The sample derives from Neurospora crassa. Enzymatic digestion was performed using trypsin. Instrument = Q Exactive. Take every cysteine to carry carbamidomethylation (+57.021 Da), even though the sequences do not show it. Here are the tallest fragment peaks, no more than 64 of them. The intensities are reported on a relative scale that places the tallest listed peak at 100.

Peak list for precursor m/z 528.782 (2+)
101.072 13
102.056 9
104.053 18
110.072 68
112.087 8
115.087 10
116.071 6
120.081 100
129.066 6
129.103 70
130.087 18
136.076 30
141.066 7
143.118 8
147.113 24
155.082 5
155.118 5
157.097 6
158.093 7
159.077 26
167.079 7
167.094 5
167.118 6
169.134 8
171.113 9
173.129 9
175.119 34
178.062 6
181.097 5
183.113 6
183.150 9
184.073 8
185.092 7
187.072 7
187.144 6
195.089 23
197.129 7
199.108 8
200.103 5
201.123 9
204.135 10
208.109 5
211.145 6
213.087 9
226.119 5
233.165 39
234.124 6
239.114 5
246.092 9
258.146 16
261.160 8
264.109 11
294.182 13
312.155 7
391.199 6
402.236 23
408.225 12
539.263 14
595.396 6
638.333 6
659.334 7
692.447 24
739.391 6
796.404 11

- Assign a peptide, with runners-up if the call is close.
  IFSAVMNFK
Certainty: firm, 99%

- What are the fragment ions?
  120.081 immonium F, 129.103 y1-H2O, 233.165 a2, 147.113 y1, 130.087 y1-NH3, 104.053 immonium M, 258.146 int. SAV, 539.263 y4, 294.182 y2, 408.225 y3, 796.404 y7, 261.160 b2, 391.199 y3-NH3, 638.333 y5

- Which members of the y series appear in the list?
  y1, y2, y3, y4, y5 and y7.

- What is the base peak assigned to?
  m/z 120.081 is identified as immonium F, representing the immonium ion of phenylalanine.